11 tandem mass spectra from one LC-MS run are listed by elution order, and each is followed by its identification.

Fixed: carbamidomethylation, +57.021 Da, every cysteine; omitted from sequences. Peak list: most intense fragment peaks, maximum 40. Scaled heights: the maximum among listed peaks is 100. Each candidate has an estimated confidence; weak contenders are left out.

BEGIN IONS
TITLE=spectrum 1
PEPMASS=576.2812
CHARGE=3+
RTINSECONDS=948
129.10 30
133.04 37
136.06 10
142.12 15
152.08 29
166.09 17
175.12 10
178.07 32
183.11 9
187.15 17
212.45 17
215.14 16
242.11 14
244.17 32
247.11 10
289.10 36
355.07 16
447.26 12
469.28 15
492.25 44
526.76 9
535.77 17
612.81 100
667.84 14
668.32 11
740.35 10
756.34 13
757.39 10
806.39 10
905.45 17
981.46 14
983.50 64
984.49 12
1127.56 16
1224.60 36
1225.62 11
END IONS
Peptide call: LTCQPGSPECKPQPK (confidence 0.99)
Modified residues: only the fixed ones
Peak labels: 129.10 y1-H2O | 133.04 imm(C(cam)) | 187.15 a2 | 215.14 b2 | 242.11 int(PGS) | 244.17 y2 | 289.10 int(CQ) | 469.28 y4 | 492.25 y8^2+ | 526.76 y9-H2O^2+ | 535.77 y9^2+ | 612.81 y11^2+ | 667.84 y12-H2O^2+ | 668.32 y12-NH3^2+ | 757.39 y6 | 983.50 y8 | 1127.56 y10 | 1224.60 y11

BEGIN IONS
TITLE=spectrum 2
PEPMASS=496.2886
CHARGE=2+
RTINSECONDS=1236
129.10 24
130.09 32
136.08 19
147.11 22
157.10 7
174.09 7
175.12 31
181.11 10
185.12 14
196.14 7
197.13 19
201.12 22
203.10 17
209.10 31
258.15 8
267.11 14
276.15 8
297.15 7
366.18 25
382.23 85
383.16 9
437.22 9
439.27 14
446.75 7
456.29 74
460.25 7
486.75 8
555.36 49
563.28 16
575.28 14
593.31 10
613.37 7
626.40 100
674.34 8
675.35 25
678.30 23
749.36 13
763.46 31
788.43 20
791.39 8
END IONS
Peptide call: VEHAVPLAR (confidence 0.99)
Modified residues: none
Peak labels: 175.12 y1 | 181.11 int(HA-CO) | 197.13 int(VP) | 201.12 a2 | 209.10 int(HA) | 267.11 int(EH) | 366.18 b3 | 382.23 y7^2+ | 437.22 b4 | 439.27 y4-NH3 | 446.75 y8^2+ | 456.29 y4 | 555.36 y5 | 626.40 y6 | 763.46 y7

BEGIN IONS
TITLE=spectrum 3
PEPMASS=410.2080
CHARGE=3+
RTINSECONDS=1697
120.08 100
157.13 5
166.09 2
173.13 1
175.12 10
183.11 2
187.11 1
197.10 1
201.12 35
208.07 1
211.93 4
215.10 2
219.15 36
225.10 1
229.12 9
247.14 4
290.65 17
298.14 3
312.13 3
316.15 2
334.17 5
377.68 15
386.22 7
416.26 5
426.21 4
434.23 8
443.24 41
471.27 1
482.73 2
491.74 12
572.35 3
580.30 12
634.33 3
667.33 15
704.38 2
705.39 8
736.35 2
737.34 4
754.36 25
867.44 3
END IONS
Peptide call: FVDLSSHGPNR (confidence 0.99)
Modified residues: none
Peak labels: 120.08 imm(F) | 173.13 int(LS-CO) | 175.12 y1 | 183.11 int(LS-H2O) | 187.11 int(VD-CO) | 197.10 int(SH-CO) | 201.12 int(LS) | 215.10 int(VD) | 219.15 a2 | 225.10 int(SH) | 229.12 int(DL) | 247.14 b2 | 290.65 y5^2+ | 298.14 int(DLS-H2O) | 316.15 int(DLS) | 334.17 y6^2+ | 377.68 y7^2+ | 386.22 y3 | 426.21 y4-NH3 | 434.23 y8^2+ | 443.24 y4 | 482.73 y9-H2O^2+ | 491.74 y9^2+ | 580.30 y5 | 667.33 y6 | 736.35 y7-H2O | 737.34 y7-NH3 | 754.36 y7 | 867.44 y8

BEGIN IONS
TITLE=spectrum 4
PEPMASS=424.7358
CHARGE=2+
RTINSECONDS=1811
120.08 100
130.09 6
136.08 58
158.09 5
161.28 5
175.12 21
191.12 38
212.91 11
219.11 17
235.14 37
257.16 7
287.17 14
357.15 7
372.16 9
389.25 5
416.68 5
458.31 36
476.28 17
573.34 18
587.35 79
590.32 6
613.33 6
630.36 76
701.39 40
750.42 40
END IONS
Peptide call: FAGPSTLR (confidence 0.99)
Modified residues: none
Peak labels: 120.08 imm(F) | 158.09 y1-NH3 | 175.12 y1 | 191.12 a2 | 219.11 b2 | 287.17 y5^2+ | 389.25 y3 | 476.28 y4 | 573.34 y5 | 613.33 y6-NH3 | 630.36 y6 | 701.39 y7

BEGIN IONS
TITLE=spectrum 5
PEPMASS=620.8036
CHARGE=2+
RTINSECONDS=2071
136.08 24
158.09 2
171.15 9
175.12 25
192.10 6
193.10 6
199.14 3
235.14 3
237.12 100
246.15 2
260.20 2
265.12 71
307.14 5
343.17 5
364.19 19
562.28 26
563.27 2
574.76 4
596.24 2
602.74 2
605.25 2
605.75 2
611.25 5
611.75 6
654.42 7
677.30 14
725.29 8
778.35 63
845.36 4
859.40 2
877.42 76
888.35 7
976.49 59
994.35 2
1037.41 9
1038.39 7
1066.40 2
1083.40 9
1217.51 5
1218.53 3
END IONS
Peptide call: TYVVTDNCIR (confidence 0.99)
Modified residues: only the fixed ones
Peak labels: 136.08 imm(Y) | 158.09 y1-NH3 | 175.12 y1 | 237.12 a2 | 265.12 b2 | 364.19 b3 | 562.28 y4 | 677.30 y5 | 778.35 y6 | 859.40 y7-H2O | 877.42 y7 | 976.49 y8

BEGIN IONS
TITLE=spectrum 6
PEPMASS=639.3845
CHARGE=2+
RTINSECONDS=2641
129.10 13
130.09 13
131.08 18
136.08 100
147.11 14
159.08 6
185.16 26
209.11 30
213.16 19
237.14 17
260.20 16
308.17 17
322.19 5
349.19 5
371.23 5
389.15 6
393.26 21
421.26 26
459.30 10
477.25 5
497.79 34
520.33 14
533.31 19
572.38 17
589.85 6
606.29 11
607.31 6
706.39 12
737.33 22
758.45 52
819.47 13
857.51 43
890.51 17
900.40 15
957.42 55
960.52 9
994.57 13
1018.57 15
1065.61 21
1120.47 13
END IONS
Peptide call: VLAHVADIAQLK (confidence 0.99)
Modified residues: none
Peak labels: 129.10 y1-H2O | 130.09 y1-NH3 | 147.11 y1 | 185.16 a2 | 213.16 b2 | 237.14 int(HV) | 260.20 y2 | 308.17 int(AHV) | 371.23 y3-NH3 | 393.26 a4 | 421.26 b4 | 459.30 y4 | 497.79 y9^2+ | 520.33 b5 | 533.31 y10^2+ | 572.38 y5 | 589.85 y11^2+ | 706.39 b7 | 758.45 y7 | 819.47 b8 | 857.51 y8 | 890.51 b9 | 994.57 y9 | 1018.57 b10 | 1065.61 y10

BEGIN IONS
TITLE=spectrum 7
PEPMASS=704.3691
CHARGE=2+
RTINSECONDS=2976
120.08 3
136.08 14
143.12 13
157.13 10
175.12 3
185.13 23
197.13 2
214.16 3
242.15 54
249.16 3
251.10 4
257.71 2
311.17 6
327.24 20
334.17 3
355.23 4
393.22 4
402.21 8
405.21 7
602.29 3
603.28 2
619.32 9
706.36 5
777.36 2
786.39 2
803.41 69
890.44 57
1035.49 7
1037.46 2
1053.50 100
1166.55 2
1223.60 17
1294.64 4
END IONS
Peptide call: IAGIYSPSPEFAR (confidence 0.99)
Modified residues: none
Peak labels: 120.08 imm(F) | 136.08 imm(Y) | 157.13 a2 | 175.12 y1 | 185.13 b2 | 214.16 a3 | 242.15 b3 | 251.10 int(YS) | 327.24 a4 | 334.17 int(GIY) | 355.23 b4 | 393.22 y3 | 402.21 y7^2+ | 405.21 int(AGIY) | 602.29 y5-NH3 | 619.32 y5 | 706.36 y6 | 803.41 y7 | 890.44 y8 | 1035.49 y9-H2O | 1053.50 y9 | 1223.60 y11 | 1294.64 y12

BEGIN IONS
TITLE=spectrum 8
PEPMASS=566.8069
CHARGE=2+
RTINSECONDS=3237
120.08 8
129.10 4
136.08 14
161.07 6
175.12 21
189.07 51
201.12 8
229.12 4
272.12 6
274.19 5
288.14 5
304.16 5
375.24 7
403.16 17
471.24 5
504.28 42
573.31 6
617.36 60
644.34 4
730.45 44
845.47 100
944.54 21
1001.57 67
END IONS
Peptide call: MGVDLIETVR (confidence 0.99)
Modified residues: none
Peak labels: 161.07 a2 | 175.12 y1 | 189.07 b2 | 201.12 int(TV) | 229.12 int(DL) | 272.12 int(GVD) | 274.19 y2 | 288.14 b3 | 375.24 y3 | 403.16 b4 | 504.28 y4 | 617.36 y5 | 730.45 y6 | 845.47 y7 | 944.54 y8 | 1001.57 y9

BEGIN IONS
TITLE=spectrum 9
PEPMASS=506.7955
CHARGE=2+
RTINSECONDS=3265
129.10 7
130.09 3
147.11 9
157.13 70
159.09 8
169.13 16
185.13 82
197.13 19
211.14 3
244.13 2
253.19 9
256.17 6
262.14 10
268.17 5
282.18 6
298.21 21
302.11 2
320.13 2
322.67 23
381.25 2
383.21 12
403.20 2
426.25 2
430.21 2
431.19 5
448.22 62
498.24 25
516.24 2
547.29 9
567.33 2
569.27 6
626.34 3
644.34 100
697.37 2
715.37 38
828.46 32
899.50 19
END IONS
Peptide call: LALAPVWDK (confidence 0.99)
Modified residues: none
Peak labels: 129.10 y1-H2O | 130.09 y1-NH3 | 147.11 y1 | 157.13 a2 | 159.09 imm(W) | 185.13 b2 | 197.13 int(PV) | 244.13 y2-H2O | 256.17 int(ALA) | 262.14 y2 | 268.17 int(APV) | 282.18 int(LAP) | 298.21 b3 | 302.11 int(WD) | 322.67 y5^2+ | 381.25 int(LAPV) | 383.21 int(PVW) | 430.21 y3-H2O | 431.19 y3-NH3 | 448.22 y3 | 498.24 int(PVWD) | 547.29 y4 | 644.34 y5 | 697.37 y6-H2O | 715.37 y6 | 828.46 y7 | 899.50 y8

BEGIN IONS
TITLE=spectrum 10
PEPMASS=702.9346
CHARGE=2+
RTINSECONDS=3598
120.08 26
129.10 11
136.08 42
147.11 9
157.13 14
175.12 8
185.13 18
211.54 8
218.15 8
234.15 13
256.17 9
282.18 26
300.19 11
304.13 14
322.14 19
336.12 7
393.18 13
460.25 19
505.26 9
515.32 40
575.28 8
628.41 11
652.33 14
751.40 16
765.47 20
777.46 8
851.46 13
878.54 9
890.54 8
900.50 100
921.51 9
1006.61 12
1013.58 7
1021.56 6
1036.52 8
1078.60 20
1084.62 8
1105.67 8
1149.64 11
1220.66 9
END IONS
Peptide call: VSLVQIHLPALSK (confidence 0.99)
Modified residues: none
Peak labels: 147.11 y1 | 234.15 y2 | 282.18 b3-H2O | 300.19 b3 | 515.32 y5 | 628.41 y6 | 765.47 y7 | 777.46 b7 | 878.54 y8 | 890.54 b8 | 1006.61 y9 | 1105.67 y10
Likely also present: ALAAGGLYVLATER/2 at m/z 702.90, with 175.12 y1 | 256.17 b3 | 851.46 y7 | 1021.56 y9 | 1078.60 y10 | 1149.64 y11 | 1220.66 y12

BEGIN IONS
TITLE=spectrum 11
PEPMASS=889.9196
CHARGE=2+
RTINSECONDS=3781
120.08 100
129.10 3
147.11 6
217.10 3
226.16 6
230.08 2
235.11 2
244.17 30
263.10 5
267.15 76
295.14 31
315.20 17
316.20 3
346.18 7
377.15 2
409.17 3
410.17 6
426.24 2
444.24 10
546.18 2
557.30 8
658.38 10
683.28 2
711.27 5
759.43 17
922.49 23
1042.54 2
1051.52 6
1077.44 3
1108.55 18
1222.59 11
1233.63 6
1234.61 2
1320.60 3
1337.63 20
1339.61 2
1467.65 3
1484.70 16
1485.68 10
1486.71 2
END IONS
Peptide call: FFFDNGEYTTLEAPK (confidence 0.99)
Modified residues: none
Peak labels: 120.08 imm(F) | 129.10 y1-H2O | 147.11 y1 | 226.16 y2-H2O | 230.08 int(DN) | 235.11 int(FD-CO) | 244.17 y2 | 263.10 int(FD) | 267.15 a2 | 295.14 b2 | 315.20 y3 | 377.15 int(FDN) | 410.17 int(FFD) | 426.24 y4-H2O | 444.24 y4 | 658.38 y6 | 711.27 b6-NH3 | 759.43 y7 | 922.49 y8 | 1051.52 y9 | 1108.55 y10 | 1222.59 y11 | 1320.60 y12-NH3 | 1337.63 y12 | 1467.65 y13-NH3 | 1484.70 y13

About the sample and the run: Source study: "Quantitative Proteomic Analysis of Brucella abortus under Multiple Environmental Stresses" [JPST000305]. Derived from Brucella abortus. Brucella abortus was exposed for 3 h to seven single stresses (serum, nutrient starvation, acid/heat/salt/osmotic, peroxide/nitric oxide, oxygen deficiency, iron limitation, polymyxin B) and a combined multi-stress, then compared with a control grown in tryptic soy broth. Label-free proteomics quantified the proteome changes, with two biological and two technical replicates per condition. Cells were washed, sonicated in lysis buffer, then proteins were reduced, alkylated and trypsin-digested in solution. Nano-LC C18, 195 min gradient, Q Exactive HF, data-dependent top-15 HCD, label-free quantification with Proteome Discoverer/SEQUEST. Experimental condition: strain: 104-M; material: cells. Proteins were digested with trypsin.